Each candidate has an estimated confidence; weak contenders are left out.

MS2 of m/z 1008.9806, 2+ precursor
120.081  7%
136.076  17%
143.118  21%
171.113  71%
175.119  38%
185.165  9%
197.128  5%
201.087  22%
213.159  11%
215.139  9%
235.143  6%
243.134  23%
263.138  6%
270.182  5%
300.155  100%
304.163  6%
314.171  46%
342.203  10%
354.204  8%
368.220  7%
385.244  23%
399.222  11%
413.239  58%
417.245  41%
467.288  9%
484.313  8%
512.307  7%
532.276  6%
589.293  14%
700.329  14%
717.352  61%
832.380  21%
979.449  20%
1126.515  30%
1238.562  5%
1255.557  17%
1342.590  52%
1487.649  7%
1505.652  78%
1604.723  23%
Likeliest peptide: VAELVYSEFFDQGDLER (prob. 0.99)
Formula: C91H133N21O31
Monoisotopic mass: 2015.9476 Da
Error: -0.5 ppm
Intensity explained: 95%
Bond coverage: 15 of 16
Neutral mass: 2015.947 Da
Identified fragments: y1+ (175.119); y2+ (304.163); y3+ (417.245); y4+ (532.276); y5+ (589.293); y6+ (717.352); y7+ (832.380); y8+ (979.449); y9+ (1126.515); y10+ (1255.557); y11+ (1342.590); y12+ (1505.652); y13+ (1604.723); b2+ (171.113); b3+ (300.155); b4+ (413.239); b5+ (512.307); y6-NH3+ (700.329); y12-H2O+ (1487.649); a2+ (143.118); a4+ (385.244); a5+ (484.313); internal LV-CO (185.165); internal AE (201.087); internal LV (213.159); internal EL-CO (215.139); internal VY-CO (235.143); internal EL (243.134); internal VY (263.138); internal AEL (314.171); internal ELV (342.203); immonium F (120.081); immonium Y (136.076)

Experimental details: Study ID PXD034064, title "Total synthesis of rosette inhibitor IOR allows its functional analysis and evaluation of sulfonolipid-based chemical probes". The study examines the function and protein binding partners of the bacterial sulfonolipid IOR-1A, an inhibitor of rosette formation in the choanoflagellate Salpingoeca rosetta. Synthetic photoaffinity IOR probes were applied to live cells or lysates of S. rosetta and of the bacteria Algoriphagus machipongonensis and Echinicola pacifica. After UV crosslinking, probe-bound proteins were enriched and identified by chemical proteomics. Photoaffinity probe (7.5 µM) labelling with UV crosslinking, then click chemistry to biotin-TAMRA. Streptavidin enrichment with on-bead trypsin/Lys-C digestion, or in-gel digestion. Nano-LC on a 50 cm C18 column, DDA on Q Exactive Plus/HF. For digestion, trypsin was used.